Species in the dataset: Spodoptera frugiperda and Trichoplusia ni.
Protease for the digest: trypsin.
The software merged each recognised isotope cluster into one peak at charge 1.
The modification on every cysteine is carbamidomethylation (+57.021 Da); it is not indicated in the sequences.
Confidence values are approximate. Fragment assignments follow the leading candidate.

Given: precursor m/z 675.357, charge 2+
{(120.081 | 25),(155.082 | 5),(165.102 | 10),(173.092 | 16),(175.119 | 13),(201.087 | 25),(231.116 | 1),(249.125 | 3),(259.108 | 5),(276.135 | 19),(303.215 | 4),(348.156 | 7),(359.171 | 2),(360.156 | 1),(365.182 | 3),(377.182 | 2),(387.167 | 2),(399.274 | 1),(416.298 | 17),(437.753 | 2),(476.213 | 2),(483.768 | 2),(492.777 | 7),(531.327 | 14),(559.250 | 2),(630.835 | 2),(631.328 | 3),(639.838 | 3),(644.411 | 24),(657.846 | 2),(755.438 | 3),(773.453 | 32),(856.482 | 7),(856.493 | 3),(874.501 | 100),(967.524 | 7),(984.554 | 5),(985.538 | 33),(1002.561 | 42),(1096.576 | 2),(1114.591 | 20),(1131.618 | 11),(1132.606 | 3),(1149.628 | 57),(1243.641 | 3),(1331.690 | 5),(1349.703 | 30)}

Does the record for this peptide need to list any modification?
No, nothing to report.

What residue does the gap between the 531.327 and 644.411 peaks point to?
Gap: 113.084 | Match: leucine or isoleucine (L/I) | Residue mass: 113.084

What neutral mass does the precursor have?
1348.699 Da = 2 × (m/z − 1.00728).

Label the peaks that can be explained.
y1 +R	175.119
y2 +K	303.215
y3 +L	416.298
y4 +D	531.327
y5 +L	644.411
y6 +E	773.453
y7 +T	874.501
y7++	437.753
y8 +Q	1002.561
y9 +F	1149.628
y10++ +E	639.838
b2 +AE	201.087
b3 +F	348.156
b4 +Q	476.213
y3-NH3	399.274
y6-H2O	755.438
y7-H2O	856.493
y8-H2O	984.554
y8-NH3	985.538
y8-H2O++	492.777
y9-H2O	1131.618
y9-NH3	1132.606
y10-H2O++	630.835
y10-NH3++	631.328
b5-H2O	559.250
a2	173.092
p	1349.703
internal FQ	276.135
internal FQT-H2O	359.171
internal FQT	377.182
imm. F	120.081

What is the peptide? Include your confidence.
AEFQTELDLKR (0.99)

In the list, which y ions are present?
y1, y2, y3, y4, y5, y6, y7, y8, y9 and y10.

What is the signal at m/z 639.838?
m/z 639.838 is y10++: the last 10 residues (EFQTELDLKR), charge 2+.

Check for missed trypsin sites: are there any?
1 altogether: after K10.

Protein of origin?
Sortilin-related receptor (LOC118267786, A0A9R0D2J0, Spodoptera frugiperda), residues 497 to 507 (shared; other genes: 2).